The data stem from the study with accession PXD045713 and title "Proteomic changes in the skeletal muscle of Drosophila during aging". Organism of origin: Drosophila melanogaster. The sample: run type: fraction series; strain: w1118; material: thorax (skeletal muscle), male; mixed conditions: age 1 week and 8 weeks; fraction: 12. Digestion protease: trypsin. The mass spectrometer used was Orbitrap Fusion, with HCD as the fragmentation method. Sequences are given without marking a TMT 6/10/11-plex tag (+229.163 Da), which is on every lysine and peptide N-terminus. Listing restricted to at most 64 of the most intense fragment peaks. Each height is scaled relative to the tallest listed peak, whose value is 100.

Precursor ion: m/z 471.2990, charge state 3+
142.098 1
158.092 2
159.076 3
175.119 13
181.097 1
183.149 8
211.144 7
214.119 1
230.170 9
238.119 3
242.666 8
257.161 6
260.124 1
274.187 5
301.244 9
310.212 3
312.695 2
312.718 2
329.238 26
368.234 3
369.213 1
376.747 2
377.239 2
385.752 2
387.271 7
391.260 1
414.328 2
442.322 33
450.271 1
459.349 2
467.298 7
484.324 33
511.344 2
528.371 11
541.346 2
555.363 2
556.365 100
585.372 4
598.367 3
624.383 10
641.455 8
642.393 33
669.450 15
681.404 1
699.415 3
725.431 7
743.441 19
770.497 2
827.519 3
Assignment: VLNITGTPIVR
Confidence: 0.99
Close rivals: none in contention
Modified residues: only the fixed ones
Mass error: -0.7 ppm
Backbone bonds with an ion: 10 of 10
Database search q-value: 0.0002
Precursor neutral mass: 1410.875 Da
Order not fixed by the main ion series: none
Annotated peaks:
* 175.119 = y1
* 274.187 = y2
* 387.271 = y3
* 484.324 = y4
* 242.666 = y4²⁺
* 585.372 = y5
* 642.393 = y6
* 743.441 = y7
* 329.238 = b1
* 442.322 = b2
* 556.365 = b3
* 669.450 = b4
* 770.497 = b5
* 827.519 = b6
* 158.092 = y1-NH3
* 257.161 = y2-NH3
* 467.298 = y4-NH3
* 624.383 = y6-H2O
* 312.695 = y6-H2O²⁺
* 725.431 = y7-H2O
* 301.244 = a1
* 414.328 = a2
* 528.371 = a3
* 641.455 = a4
* 159.076 = internal-TG
* 183.149 = internal-PI-CO
* 211.144 = internal-PI
* 260.124 = internal-TGT
* 310.212 = internal-PIV
* 369.213 = internal-GTPI
* 230.170 = cleaved tag